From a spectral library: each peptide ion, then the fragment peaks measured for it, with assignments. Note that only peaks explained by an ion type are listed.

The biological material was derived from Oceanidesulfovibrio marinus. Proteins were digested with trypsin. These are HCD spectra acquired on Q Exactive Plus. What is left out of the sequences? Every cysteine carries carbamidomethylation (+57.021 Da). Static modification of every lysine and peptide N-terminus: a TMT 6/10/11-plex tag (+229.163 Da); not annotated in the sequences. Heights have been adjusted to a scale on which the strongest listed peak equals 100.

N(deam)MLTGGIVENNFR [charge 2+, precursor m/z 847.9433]
1. 120.08/21 [imm F]
2. 158.09/14 [y1-NH3]
3. 175.12/78 [y1]
4. 230.17/100 [tag ion]
5. 322.19/11 [y2]
6. 345.20/52 [b1]
7. 448.24/12 [a2]
8. 476.24/38 [b2]
9. 550.27/26 [y4]
10. 561.32/11 [a3]
11. 571.32/13 [b3-H2O]
12. 589.32/30 [b3]
13. 690.37/15 [b4]
14. 804.41/17 [b6]
15. 838.94/21 [precursor-H2O^2]
16. 839.43/33 [precursor-NH3^2]
17. 917.50/24 [b7]
18. 1005.51/20 [y9]
19. 1016.57/13 [b8]
20. 1106.55/30 [y10]
21. 1145.60/14 [b9]
22. 1219.64/13 [y11]
23. 1350.68/19 [y12]
Assignment confidence: confident, 99%

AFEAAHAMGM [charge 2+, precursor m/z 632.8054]
1. 102.06/3 [imm E]
2. 104.05/2 [imm M]
3. 110.07/98 [imm H]
4. 120.08/13 [imm F]
5. 175.09/5 [internal AM-CO]
6. 181.11/3 [internal AH-CO]
7. 203.08/5 [internal AM]
8. 207.08/7 [y2]
9. 209.10/9 [internal AH]
10. 230.17/18 [tag ion]
11. 301.21/3 [b1]
12. 338.12/2 [y3]
13. 428.73/100 [b6^2]
14. 464.25/54 [b7^2]
15. 529.77/6 [b8^2]
16. 546.21/4 [y5]
17. 558.28/7 [b9^2]
18. 577.32/7 [b3]
19. 648.35/17 [b4]
20. 691.40/4 [a5]
21. 719.39/72 [b5]
22. 828.46/3 [a6]
23. 856.45/4 [b6]
Assignment confidence: confident, 99%